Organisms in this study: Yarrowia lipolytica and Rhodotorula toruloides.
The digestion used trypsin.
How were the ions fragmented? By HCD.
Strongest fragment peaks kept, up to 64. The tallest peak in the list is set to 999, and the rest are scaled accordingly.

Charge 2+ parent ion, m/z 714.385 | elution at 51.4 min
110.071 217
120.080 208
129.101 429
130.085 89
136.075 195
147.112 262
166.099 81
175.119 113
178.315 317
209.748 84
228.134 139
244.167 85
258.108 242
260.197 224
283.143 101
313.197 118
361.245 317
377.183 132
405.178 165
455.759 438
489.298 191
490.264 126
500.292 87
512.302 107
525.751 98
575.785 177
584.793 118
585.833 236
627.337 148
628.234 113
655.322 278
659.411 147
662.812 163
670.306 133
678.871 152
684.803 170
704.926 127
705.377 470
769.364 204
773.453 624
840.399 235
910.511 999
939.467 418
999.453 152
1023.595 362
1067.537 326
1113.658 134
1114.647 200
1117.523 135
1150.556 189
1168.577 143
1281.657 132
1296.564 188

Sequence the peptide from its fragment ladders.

Taking the precursor at m/z 714.385 with its charge of 2+, we get a neutral mass of 1426.755 Da.

y series, read from the C-terminus, starting from water plus a proton (19.018):
y1 147.112: +128.094 = K
y2 260.197: +113.085 = L/I
y3 361.245: +101.048 = T
y4 489.298: +128.053 = Q
y6 659.411: +170.113 = possibly A + V, or G + L/I
y7 773.453: +114.042 = N
y8 910.511: +137.058 = H
y9 1023.595: +113.084 = L/I
Final y -> MH+: 404.17 = an open gap

b ladder, starting at 1.007 for a proton, read from the N-terminus:
b? 258.108: +257.101 = possibly A + W, or E + Q
b? 405.178: +147.070 = F
b? 655.322: +250.144 = possibly H + L/I
b? 769.364: +114.042 = N
b? 840.399: +71.035 = A
b? 939.467: +99.068 = V
b? 1067.537: +128.070 = Q
b? 1168.577: +101.040 = T
b? 1281.657: +113.080 = L/I
Taking water and the last b ion from MH+ leaves 128.10 = K

These singly charged ions give only part of the sequence: (257.101 Da)FLHNAVQTLK. Read L as L or I.

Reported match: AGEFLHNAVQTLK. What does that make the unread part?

The gap of 257.101 is AGE, calculated 257.101.
Total: 1426.757 Da calculated, 1426.755 Da from the precursor.

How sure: 99%
Assignments: Imm-H = 110.071 | Imm-F = 120.080 | y1-H2O = 129.101 | y1-NH3 = 130.085 | y1 = 147.112 | VQ internal = 228.134 | b3 = 258.108 | y2 = 260.197 | y3 = 361.245 | a4 = 377.183 | b4 = 405.178 | y8++ = 455.759 | y4 = 489.298 | y9++ = 512.302 | b10-NH3++ = 525.751 | b11-H2O++ = 575.785 | b11++ = 584.793 | y10++ = 585.833 | b6 = 655.322 | y6 = 659.411 | y12++ = 678.871 | parent-H2O++ = 705.377 | b7 = 769.364 | y7 = 773.453 | b8 = 840.399 | y8 = 910.511 | b9 = 939.467 | y9 = 1023.595 | b10 = 1067.537 | b11-H2O = 1150.556 | b11 = 1168.577 | b12 = 1281.657